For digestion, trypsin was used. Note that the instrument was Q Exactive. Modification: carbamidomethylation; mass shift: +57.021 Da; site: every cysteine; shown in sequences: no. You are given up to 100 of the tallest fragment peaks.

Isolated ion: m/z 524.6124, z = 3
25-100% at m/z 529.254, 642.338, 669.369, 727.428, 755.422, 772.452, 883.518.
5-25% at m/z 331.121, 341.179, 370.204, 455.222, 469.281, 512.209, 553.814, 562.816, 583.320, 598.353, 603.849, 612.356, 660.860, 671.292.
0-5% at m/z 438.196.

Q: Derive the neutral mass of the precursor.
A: Subtract 1.00728 from the m/z and multiply the result by 3: 1570.815 Da.

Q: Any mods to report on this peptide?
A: No, nothing to report.

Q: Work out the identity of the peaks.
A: b6 (755.422); b4 (529.254); b5 (642.338); b7 (883.518); b12++ (669.369); a6 (727.428); b11++ (612.356); b12-NH3++ (660.860); b10++ (562.816); b10-H2O++ (553.814)

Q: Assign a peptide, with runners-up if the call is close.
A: RWADIIKPGSVNTD, 99%

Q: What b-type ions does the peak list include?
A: b4, b5, b6, b7, b10, b11 and b12.

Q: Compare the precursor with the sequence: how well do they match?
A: Calc. m/z 524.6107, error +3.2 ppm.

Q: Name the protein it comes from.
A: Photosystem I chlorophyll a/b-binding protein 2, chloroplastic (LHCA2, Q9SYW8), residues 155 to 168; the same sequence is also encoded elsewhere (other genes: 1).

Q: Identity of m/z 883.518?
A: The ion b7 accounts for m/z 883.518: the first 7 residues (RWADIIK), charge 1+.